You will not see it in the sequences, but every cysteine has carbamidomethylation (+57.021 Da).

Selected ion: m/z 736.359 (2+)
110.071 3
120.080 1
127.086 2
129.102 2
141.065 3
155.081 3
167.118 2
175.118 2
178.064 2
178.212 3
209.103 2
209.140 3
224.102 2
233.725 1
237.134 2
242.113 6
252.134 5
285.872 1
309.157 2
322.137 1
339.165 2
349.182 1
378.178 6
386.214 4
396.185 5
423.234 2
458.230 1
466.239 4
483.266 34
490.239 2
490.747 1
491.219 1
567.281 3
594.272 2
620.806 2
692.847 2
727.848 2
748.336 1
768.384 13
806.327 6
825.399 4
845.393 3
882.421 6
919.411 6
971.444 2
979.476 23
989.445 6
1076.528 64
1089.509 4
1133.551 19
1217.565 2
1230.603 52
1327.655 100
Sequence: SGPPGPPGGPGMPPGGR (0.99)
Elemental formula: C63H98N20O19S; Monoisotopic mass: 1470.7038 Da; Matched intensity: 86%; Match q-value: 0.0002
Fragment assignments:
1327.655 y15
1076.528 y12
1230.603 y14
483.266 y5
979.476 y11
1133.551 y13
768.384 y8
882.421 y10
989.445 b12
378.178 b5-H2O
242.113 b3
396.185 b5
252.134 internal GPP
466.239 y5-NH3
825.399 y9
386.214 y4
567.281 y13++
155.081 internal GP
127.086 internal GP-CO
175.118 y1
339.165 b4
727.848 precursor-NH3++
971.444 b12-H2O
490.239 y11++
692.847 y16++
224.102 b3-H2O
309.157 internal GPPG

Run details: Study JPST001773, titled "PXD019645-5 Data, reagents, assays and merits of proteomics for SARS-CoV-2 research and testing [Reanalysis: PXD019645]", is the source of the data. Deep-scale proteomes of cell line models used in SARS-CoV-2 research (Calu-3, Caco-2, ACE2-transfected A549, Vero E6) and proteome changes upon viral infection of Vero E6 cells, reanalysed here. The proteins were cleaved with trypsin. Source instrument: Orbitrap Fusion Lumos.